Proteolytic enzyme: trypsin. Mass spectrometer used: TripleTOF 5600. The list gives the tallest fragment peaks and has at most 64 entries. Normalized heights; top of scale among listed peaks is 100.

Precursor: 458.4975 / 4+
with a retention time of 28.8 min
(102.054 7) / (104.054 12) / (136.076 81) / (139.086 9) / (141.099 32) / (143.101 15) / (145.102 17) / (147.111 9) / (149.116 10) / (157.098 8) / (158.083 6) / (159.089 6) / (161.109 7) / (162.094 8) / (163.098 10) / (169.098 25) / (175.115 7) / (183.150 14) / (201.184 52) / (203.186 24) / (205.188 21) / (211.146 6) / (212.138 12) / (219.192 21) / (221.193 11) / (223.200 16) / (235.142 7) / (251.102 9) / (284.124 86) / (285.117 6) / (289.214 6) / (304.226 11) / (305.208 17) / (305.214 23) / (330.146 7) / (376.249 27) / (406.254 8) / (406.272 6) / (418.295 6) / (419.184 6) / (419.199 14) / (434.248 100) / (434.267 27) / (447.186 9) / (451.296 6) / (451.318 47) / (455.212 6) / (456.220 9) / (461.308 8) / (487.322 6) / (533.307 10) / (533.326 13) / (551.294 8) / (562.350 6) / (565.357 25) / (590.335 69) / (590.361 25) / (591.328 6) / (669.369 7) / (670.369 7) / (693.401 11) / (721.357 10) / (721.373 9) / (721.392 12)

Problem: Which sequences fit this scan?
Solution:
1) [+304.2054]-EVGMPADYVNK[+304.2054] 0.99

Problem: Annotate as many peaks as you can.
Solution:
102.054	imm(E)
104.054	imm(M)
136.076	imm(Y)
284.124	PAD internal
305.214	cleaved tag
406.254	a1
434.248	b1
447.186	PADY internal
451.318	y1
533.326	b2
562.350	a3
565.357	y2
590.335	b3
721.392	b4

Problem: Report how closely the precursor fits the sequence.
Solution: Computed m/z 458.5024, giving -10.8 ppm error.

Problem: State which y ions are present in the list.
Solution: y1 and y2.

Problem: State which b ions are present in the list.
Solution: b1, b2, b3 and b4.